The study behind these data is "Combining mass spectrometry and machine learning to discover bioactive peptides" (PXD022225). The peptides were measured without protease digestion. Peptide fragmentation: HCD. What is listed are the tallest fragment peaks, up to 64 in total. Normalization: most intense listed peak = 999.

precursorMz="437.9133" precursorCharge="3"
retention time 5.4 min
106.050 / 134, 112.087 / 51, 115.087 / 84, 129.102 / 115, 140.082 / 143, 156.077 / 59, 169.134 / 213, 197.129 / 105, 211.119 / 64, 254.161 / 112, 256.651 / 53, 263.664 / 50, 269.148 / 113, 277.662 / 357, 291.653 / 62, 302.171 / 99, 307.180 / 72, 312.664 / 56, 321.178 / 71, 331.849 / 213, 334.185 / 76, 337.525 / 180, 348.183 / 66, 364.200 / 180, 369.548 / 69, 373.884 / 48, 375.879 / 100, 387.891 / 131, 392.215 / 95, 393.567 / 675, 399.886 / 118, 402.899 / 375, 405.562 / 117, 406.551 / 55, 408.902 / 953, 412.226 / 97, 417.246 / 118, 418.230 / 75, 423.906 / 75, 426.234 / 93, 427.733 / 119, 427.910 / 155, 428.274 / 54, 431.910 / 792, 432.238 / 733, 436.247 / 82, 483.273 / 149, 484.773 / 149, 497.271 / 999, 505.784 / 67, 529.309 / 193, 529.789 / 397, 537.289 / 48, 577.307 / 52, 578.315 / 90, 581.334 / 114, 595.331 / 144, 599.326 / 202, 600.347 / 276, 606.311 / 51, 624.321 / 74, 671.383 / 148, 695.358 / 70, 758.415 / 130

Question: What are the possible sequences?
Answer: {"PRGSRSAAARPVS": "very strong"}

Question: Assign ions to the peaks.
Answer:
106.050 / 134 y1, 112.087 / 51 immonium R-NH3, 115.087 / 84 n/a, 129.102 / 115 n/a, 140.082 / 143 n/a, 156.077 / 59 n/a, 169.134 / 213 internal PV-CO, 197.129 / 105 internal PV, 211.119 / 64 n/a, 254.161 / 112 b2, 256.651 / 53 n/a, 263.664 / 50 n/a, 269.148 / 113 b5-NH3^2, 277.662 / 357 b5^2, 291.653 / 62 n/a, 302.171 / 99 y3, 307.180 / 72 n/a, 312.664 / 56 b6-NH3^2, 321.178 / 71 b6^2, 331.849 / 213 n/a, 334.185 / 76 n/a, 337.525 / 180 n/a, 348.183 / 66 b7-NH3^2, 364.200 / 180 n/a, 369.548 / 69 n/a, 373.884 / 48 n/a, 375.879 / 100 n/a, 387.891 / 131 n/a, 392.215 / 95 b8^2, 393.567 / 675 n/a, 399.886 / 118 n/a, 402.899 / 375 n/a, 405.562 / 117 y12^3, 406.551 / 55 n/a, 408.902 / 953 n/a, 412.226 / 97 n/a, 417.246 / 118 n/a, 418.230 / 75 n/a, 423.906 / 75 n/a, 426.234 / 93 n/a, 427.733 / 119 b9^2, 427.910 / 155 n/a, 428.274 / 54 n/a, 431.910 / 792 precursor-H2O^3, 432.238 / 733 precursor-NH3^3, 436.247 / 82 n/a, 483.273 / 149 n/a, 484.773 / 149 n/a, 497.271 / 999 b10-NH3^2, 505.784 / 67 b10^2, 529.309 / 193 y5, 529.789 / 397 y11^2, 537.289 / 48 b5-NH3, 577.307 / 52 n/a, 578.315 / 90 n/a, 581.334 / 114 n/a, 595.331 / 144 b12-NH3^2, 599.326 / 202 y12-NH3^2, 600.347 / 276 y6, 606.311 / 51 n/a, 624.321 / 74 b6-NH3, 671.383 / 148 y7, 695.358 / 70 b7-NH3, 758.415 / 130 y8